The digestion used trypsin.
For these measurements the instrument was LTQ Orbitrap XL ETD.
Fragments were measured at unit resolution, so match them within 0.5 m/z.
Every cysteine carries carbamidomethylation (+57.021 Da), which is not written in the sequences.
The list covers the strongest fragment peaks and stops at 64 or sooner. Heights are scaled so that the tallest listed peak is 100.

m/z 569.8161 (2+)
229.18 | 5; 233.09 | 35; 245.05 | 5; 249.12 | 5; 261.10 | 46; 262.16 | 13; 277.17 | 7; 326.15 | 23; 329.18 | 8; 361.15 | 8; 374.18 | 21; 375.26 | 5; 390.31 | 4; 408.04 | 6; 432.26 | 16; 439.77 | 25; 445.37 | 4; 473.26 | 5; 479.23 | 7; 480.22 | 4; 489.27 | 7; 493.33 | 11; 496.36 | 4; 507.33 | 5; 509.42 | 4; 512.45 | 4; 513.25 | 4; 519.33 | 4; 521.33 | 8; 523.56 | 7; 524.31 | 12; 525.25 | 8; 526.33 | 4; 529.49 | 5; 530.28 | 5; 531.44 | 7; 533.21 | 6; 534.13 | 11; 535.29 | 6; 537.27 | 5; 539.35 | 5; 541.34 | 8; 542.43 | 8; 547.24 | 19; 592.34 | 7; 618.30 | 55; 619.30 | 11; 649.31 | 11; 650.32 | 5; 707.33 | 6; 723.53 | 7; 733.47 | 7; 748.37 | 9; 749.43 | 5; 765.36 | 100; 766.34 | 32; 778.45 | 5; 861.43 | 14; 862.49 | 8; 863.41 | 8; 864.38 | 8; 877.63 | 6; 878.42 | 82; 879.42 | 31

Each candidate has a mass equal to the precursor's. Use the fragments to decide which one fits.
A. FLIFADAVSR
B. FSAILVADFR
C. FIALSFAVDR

FLIFADAVSR, listed as A.

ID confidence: firm, 99%
What each peak is:
  233.09 a2+
  245.05 y2-NH3+
  261.10 b2+
  262.16 y2+
  361.15 y3+
  374.18 b3+
  375.26 b3+ iso1
  432.26 y4+
  439.77 y8++
  493.33 a4+
  521.33 b4+
  530.28 y5-NH3+
  547.24 y5+
  592.34 b5+
  618.30 y6+
  619.30 y6+ iso1
  707.33 b6+
  748.37 y7-NH3+
  749.43 y7-NH3+ iso1
  765.36 y7+
  766.34 y7+ iso1
  778.45 b7+
  861.43 y8-NH3+
  862.49 y8-NH3+ iso1
  878.42 y8+
  879.42 y8+ iso1